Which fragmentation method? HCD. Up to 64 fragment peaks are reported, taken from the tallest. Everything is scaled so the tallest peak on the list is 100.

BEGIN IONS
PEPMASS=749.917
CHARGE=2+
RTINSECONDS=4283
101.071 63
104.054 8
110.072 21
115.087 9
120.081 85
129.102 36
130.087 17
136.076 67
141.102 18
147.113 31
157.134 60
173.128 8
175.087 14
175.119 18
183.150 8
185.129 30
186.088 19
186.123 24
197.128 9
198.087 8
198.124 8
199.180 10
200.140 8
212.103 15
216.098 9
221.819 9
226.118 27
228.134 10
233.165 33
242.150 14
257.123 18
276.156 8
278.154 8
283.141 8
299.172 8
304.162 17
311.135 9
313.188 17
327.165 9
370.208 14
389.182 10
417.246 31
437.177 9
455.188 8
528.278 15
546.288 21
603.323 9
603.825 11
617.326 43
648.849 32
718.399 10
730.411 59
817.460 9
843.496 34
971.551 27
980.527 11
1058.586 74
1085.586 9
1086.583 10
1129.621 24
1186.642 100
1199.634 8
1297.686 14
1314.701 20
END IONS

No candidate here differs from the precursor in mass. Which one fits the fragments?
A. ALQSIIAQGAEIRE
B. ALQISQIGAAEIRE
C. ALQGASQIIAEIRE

C

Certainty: 0.99
What each peak is:
101.071,imm(Q)
157.134,a2
185.129,b2
186.088,int QG
198.087,int SQ-18
216.098,int SQ
242.150,int LQ
257.123,int QGA
299.172,int LQG
304.162,y2
313.188,b3
370.208,b4
417.246,y3
528.278,b6
546.288,y4
617.326,y5
648.849,y12-18^2+
730.411,y6
843.496,y7
971.551,y8
1058.586,y9
1129.621,y10
1186.642,y11
1297.686,y12-17
1314.701,y12